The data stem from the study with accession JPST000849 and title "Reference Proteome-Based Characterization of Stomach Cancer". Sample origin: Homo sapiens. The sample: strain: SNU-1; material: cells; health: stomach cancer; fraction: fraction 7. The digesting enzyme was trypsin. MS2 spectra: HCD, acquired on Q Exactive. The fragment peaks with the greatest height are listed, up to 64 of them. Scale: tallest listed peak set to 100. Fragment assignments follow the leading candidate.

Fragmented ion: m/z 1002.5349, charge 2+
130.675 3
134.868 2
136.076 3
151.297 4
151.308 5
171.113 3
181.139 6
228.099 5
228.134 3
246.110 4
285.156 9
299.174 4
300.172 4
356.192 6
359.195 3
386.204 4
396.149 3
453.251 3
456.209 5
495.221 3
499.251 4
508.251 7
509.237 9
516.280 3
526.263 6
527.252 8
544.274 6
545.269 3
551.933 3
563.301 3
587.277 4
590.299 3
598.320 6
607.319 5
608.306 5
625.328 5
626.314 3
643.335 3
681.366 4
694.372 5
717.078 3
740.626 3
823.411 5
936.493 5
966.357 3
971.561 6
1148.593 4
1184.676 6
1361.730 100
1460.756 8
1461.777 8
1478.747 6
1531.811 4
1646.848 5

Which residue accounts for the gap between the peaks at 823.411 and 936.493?
The separation is 113.082, consistent with leucine or isoleucine (L/I) at residue mass 113.084.

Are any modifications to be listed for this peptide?
Yes. The peptide carries the following: a heavy SILAC label on R19.

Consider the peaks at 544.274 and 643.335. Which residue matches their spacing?
They sit 99.061 apart, and that matches valine (V) (residue mass 99.068).

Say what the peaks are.
- y1 +R(+6), 181.139
- y6, 694.372
- y7 +E, 823.411
- y8 +L, 936.493
- y12, 1361.730
- y12 2+, 681.366
- y14 +AV, 1531.811
- b3 +STG, 246.110
- b4 +L, 359.195
- b6 +NA, 544.274
- b7 +V, 643.335
- y9-H2O 2+, 516.280
- b3-H2O, 228.099
- b5-NH3, 456.209
- b6-H2O, 526.263
- b6-NH3, 527.252
- b7-H2O, 625.328
- b7-NH3, 626.314
- b15-NH3, 1478.747
- int GL, 171.113
- int LN, 228.134
- int GLN, 285.156
- int GLNA, 356.192
- int TGLN, 386.204

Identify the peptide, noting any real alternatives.
STGLNAVPSQILEGQWAAR(+6), probability 99%

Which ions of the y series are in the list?
y1, y6, y7, y8, y12 and y14.

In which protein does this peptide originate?
Integrin alpha-V (ITGAV, P06756), residues 410 to 428.